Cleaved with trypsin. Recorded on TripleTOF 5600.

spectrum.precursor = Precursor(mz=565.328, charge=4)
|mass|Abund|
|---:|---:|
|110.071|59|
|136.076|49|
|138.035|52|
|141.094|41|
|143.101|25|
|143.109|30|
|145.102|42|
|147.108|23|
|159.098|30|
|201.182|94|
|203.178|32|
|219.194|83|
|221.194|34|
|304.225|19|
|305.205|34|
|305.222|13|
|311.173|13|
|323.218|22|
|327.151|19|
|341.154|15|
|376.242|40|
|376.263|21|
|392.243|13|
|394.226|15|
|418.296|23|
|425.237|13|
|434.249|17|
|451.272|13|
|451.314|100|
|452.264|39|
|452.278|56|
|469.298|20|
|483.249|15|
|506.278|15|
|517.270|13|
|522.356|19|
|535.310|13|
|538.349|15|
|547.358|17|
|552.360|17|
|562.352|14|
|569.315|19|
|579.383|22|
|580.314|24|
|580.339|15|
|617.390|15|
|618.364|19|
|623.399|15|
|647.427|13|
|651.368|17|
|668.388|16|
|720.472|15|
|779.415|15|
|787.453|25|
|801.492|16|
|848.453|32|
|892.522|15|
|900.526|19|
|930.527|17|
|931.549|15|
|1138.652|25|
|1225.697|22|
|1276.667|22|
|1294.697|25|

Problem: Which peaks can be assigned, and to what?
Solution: 451.314 = y1 +K(+304.21); 552.360 = y2 +T; 623.399 = y3 +A; 720.472 = y4 +P; 376.242 = b1 +(+304.21)-A; 617.390 = b4 +GLA; 801.492 = b6 +LA; 930.527 = b7 +E; 1138.652 = b9 +HA; 1225.697 = b10 +S; 848.453 = y14-NH3++; 1294.697 = b11-H2O; 110.071 = immonium H; 305.205 = intact tag

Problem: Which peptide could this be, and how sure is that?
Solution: (+304.21)-AGLALAEHASSILPATK(+304.21)
Conf.: 0.99

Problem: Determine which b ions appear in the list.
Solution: b1, b4, b6, b7, b9 and b10.

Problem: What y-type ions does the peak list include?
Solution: y1, y2, y3 and y4.

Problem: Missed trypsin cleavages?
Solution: None present.